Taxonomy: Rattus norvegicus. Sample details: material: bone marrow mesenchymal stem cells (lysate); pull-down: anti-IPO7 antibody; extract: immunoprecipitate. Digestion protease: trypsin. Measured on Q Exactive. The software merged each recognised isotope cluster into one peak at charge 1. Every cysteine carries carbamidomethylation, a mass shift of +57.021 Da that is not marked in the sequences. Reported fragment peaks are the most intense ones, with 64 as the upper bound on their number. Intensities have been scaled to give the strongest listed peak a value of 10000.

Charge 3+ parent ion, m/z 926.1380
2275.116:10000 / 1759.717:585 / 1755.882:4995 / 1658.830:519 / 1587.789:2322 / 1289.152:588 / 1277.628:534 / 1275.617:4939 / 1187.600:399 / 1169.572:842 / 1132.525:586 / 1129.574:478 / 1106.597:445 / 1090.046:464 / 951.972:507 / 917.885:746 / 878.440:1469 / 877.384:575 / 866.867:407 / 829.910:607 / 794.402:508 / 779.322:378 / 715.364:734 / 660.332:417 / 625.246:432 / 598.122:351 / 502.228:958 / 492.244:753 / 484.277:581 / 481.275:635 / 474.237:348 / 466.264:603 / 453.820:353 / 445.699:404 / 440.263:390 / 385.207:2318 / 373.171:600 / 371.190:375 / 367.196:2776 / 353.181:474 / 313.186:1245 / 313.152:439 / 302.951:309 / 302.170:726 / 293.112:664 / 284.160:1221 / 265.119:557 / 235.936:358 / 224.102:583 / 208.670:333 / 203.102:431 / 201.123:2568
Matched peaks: 660.332 y5; 1275.617 y12; 1587.789 y15 +PSK; 794.402 y15++; 1658.830 y16 +A; 829.910 y16++; 1755.882 y17 +P; 878.440 y17++; 951.972 y18++ +F; 2275.116 y22; 201.123 b2 +SI; 302.170 b3 +T; 1187.600 b24++; 284.160 b3-H2O; 385.207 b4-H2O; 484.277 b5-H2O; 203.102 int. TT; 313.186 int. PSK; 353.181 int. PAPS; 371.190 int. QEL; 373.171 int. PSST; 481.275 int. PAPSK
Candidate: SITTVPSSTFPAPSKPSATSATQELDR
Match confidence: high, 90%
Molecular formula: C119H194N32O44
Error: -0.2 ppm
Cleavages seen: 10 of 26
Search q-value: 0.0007
Protein's organism: Rattus norvegicus